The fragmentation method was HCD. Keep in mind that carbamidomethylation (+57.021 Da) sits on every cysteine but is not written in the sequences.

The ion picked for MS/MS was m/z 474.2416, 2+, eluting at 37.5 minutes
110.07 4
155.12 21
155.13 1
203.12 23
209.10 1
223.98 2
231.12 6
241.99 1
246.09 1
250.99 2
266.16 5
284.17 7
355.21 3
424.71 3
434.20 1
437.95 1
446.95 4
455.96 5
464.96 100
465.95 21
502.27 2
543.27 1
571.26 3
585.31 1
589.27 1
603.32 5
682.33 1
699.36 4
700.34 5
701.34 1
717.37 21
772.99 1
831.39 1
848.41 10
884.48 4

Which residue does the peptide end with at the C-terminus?
K (lysine).

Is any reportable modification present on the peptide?
Nope.

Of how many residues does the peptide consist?
Residues: 8.

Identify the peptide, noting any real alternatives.
VMNTFAHK
Est. probability: 0.99

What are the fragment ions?
110.07 = Imm-H, 203.12 = a(2), 231.12 = b(2), 266.16 = y(2)-H2O, 284.17 = y(2), 355.21 = y(3), 424.71 = y(7)++, 434.20 = int. NTFA, 502.27 = y(4), 585.31 = y(5)-H2O, 603.32 = y(5), 699.36 = y(6)-H2O, 700.34 = y(6)-NH3, 717.37 = y(6), 848.41 = y(7)

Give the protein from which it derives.
Heat shock protein beta-7 (HSPB7, Q9UBY9), residues 118 to 125.

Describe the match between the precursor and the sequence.
Calc. m/z 474.2420, error -0.9 ppm.

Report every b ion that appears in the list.
b2.